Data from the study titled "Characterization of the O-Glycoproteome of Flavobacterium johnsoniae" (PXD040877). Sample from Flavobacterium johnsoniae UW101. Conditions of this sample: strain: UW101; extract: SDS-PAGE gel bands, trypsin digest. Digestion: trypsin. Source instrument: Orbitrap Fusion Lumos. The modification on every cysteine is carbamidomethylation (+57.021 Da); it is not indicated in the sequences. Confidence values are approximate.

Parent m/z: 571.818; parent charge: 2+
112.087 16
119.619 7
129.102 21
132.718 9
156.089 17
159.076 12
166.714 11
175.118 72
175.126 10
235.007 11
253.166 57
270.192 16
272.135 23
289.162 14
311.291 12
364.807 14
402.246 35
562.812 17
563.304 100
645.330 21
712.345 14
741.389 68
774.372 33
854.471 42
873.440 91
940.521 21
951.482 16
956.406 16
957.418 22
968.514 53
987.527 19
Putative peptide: IRVENEINR
ID confidence: 0.99
Also possible: none
Modifications: none
Intensity explained: 78%
Cleavages seen: 6 of 8
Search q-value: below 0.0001
Protein match: PKD domain containing protein (Fjoh_1123, A5FKW5)
Residues: 841-849
Measured neutral mass: 1141.621 Da
Fragment assignments:
| m/z | ion |
|---|---|
| 175.118 | y1 |
| 289.162 | y2 |
| 402.246 | y3 |
| 645.330 | y5 |
| 774.372 | y6 |
| 873.440 | y7 |
| 270.192 | b2 |
| 741.389 | b6 |
| 854.471 | b7 |
| 968.514 | b8 |
| 272.135 | y2-NH3 |
| 253.166 | b2-NH3 |
| 951.482 | b8-NH3 |
| 940.521 | a8 |
| 562.812 | precursor-H2O²⁺ |
| 563.304 | precursor-NH3²⁺ |
| 112.087 | imm. R-NH3 |